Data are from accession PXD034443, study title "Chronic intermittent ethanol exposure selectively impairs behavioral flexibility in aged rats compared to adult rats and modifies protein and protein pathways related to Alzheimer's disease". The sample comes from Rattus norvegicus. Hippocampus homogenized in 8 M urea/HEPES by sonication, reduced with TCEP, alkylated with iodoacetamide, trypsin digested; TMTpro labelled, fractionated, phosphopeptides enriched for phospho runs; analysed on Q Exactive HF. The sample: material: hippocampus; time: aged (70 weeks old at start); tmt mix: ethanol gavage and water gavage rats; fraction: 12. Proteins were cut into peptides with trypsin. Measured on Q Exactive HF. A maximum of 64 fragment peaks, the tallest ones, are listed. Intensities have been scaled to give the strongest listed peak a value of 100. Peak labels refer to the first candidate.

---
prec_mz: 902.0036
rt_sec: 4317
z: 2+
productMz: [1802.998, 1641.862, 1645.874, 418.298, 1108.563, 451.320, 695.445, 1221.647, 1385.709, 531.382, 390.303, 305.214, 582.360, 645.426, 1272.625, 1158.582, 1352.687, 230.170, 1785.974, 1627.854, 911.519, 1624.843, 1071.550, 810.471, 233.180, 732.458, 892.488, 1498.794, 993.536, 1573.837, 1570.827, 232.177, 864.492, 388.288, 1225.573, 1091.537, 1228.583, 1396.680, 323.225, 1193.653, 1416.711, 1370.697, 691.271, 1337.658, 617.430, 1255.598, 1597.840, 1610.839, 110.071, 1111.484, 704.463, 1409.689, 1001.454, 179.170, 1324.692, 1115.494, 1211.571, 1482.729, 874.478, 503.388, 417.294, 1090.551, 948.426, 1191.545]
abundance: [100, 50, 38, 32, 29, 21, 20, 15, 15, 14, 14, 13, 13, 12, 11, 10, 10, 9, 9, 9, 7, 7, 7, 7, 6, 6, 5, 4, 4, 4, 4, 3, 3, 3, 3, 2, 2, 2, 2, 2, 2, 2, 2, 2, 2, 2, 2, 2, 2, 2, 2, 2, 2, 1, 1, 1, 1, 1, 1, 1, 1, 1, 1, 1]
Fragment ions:
  451.320 y1
  582.360 y2
  695.445 y3
  810.471 y4
  911.519 y5
  1071.550 y6
  1158.582 y7
  1272.625 y8
  1385.709 y9
  418.298 b1
  531.382 b2
  645.426 b3
  732.458 b4
  892.488 b5
  993.536 b6
  1108.563 b7
  1221.647 b8
  1352.687 b9
  1255.598 y8-NH3
  874.478 b5-H2O
  1090.551 b7-H2O
  1091.537 b7-NH3
  390.303 a1
  503.388 a2
  617.430 a3
  704.463 a4
  864.492 a5
  1193.653 a8
  1324.692 a9
  1802.998 parent
  305.214 whole tag
Potential peptides:
* (+304.21)-ILNSC(+57.02)TDLMK(+304.21) (99%)
Molecular formula: C65[13C]14H137N15[15N]4O23S2
Theoretical neutral mass: 1801.9927 Da
Mass error: -0.0 ppm
Share of listed intensity explained: 68%
Bonds covered: 9 of 9
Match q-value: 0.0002
Order taken from the database: none